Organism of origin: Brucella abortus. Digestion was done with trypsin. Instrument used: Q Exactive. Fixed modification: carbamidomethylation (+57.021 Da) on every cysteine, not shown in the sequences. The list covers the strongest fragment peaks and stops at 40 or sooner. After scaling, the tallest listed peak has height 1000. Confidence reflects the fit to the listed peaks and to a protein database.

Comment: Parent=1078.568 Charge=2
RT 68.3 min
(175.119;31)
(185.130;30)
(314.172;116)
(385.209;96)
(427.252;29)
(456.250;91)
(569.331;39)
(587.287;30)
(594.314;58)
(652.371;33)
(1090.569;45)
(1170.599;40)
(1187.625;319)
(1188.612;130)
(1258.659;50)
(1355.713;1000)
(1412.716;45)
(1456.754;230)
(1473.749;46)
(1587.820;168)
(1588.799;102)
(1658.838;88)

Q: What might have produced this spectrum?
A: IAELAAMTPAPPTGPTWLYR
Confidence in the match: almost certain

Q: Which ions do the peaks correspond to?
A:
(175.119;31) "y1"
(185.130;30) "b2"
(314.172;116) "b3"
(385.209;96) "int(AELA)"
(427.252;29) "b4"
(456.250;91) "none"
(569.331;39) "b6"
(587.287;30) "none"
(594.314;58) "y10++"
(652.371;33) "none"
(1090.569;45) "y9"
(1170.599;40) "y10-NH3"
(1187.625;319) "y10"
(1188.612;130) "none"
(1258.659;50) "y11"
(1355.713;1000) "y12"
(1412.716;45) "none"
(1456.754;230) "y13"
(1473.749;46) "none"
(1587.820;168) "none"
(1588.799;102) "none"
(1658.838;88) "y15"